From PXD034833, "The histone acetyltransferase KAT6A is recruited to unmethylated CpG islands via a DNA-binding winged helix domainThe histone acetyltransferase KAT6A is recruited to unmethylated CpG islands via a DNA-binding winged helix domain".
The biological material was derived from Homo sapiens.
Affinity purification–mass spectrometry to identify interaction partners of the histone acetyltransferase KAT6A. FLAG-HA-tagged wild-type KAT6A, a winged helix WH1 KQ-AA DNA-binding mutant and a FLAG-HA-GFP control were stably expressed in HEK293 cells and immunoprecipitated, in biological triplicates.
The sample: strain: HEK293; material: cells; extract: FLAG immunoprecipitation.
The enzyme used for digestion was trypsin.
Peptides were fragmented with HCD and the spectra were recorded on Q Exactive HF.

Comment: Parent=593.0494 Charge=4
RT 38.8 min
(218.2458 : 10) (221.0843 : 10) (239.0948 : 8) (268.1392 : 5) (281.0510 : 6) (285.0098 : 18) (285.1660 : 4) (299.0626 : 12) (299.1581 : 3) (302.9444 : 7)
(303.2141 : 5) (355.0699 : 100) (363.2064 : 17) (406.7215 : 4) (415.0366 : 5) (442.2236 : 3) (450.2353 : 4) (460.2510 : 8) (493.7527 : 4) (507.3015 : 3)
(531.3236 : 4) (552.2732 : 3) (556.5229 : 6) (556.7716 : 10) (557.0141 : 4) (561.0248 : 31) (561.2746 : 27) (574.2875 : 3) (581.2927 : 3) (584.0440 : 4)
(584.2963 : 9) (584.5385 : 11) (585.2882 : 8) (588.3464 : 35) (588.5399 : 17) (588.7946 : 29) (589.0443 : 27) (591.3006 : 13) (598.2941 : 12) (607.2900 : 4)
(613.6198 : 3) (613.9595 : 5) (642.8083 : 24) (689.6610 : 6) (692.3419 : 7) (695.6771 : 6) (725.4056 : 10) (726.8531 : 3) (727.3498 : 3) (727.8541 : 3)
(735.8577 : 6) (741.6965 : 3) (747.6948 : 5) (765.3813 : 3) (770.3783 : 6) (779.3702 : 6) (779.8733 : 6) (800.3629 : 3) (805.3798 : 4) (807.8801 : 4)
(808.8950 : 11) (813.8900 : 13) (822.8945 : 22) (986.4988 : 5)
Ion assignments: 268.1392 b(2)-NH3; 285.1660 b(2); 303.2141 y(2); 363.2064 y(6)++; 406.7215 y(7)++; 442.2236 b(7)++; 450.2353 y(8)++; 493.7527 y(9)++; 531.3236 y(4); 588.3464 y(5); 588.5399 prec-H2O++++; 588.7946 prec-NH3++++; 589.0443 prec-NH3++++ iso1; 591.3006 y(16)+++; 598.2941 b(5); 607.2900 b(10)++; 613.6198 b(17)+++; 613.9595 b(17)+++ iso1; 642.8083 b(11)++; 689.6610 b(19)+++; 692.3419 b(12)++; 695.6771 y(19)+++; 725.4056 y(6); 726.8531 b(13)-H2O++; 727.3498 b(13)-H2O++ iso1; 727.8541 b(13)-H2O++ iso2; 735.8577 b(13)++; 741.6965 b(20)+++; 770.3783 b(14)-H2O++; 779.3702 b(14)++; 779.8733 b(14)++ iso1; 813.8900 b(15)-H2O++; 822.8945 b(15)++; 986.4988 y(9)
Plausible peptides:
- QRPSEERICNAVSSSHGLDRK [99%]
Monoisotopic mass: 2368.1666 Da
Precursor error: +0.8 ppm
Intensity explained: 49%
Backbone bonds with an ion: 13 of 20
Protein: Histone acetyltransferase KAT6A (KAT6A, Q92794)
Protein positions: 25-45
Species: Homo sapiens